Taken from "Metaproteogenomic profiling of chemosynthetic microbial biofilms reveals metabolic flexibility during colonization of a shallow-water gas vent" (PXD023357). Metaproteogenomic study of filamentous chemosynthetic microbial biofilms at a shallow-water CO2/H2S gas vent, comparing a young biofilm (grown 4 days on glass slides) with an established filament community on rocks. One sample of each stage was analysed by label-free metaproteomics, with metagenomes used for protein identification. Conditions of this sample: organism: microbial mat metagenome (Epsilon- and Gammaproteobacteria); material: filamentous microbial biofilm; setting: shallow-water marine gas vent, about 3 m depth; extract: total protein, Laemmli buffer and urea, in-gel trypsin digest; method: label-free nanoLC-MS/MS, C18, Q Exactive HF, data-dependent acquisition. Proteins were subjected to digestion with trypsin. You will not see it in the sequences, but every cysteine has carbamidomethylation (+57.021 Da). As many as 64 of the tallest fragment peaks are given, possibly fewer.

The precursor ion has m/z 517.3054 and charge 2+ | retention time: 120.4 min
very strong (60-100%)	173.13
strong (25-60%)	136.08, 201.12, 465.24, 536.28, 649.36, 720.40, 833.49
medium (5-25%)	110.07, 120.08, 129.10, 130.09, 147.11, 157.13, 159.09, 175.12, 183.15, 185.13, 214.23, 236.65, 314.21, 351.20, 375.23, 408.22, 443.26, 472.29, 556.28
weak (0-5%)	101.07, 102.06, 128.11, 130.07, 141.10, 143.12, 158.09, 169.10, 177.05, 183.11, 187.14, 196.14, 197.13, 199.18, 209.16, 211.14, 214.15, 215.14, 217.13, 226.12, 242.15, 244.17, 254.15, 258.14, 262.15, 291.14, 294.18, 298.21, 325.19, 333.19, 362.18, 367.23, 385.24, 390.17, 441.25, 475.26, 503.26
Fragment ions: 120.08 = imm. F, 129.10 = y_1-H2O, 130.09 = y_1-NH3, 147.11 = y_1, 157.13 = int. LA-CO, 173.13 = a_2, 183.11 = b_2-H2O, 185.13 = int. LA, 201.12 = b_2, 242.15 = int. LAG, 294.18 = y_2, 298.21 = int. ILA, 314.21 = b_3, 325.19 = y_7(2+), 333.19 = y_3-H2O, 351.20 = y_3, 367.23 = b_4-H2O, 385.24 = b_4, 408.22 = y_4, 465.24 = y_5, 536.28 = y_6, 649.36 = y_7, 720.40 = y_8, 833.49 = y_9
Candidate: SILALAGGGFK
ID confidence: 50%
Competing matches: SIIALAGGGFK [50%]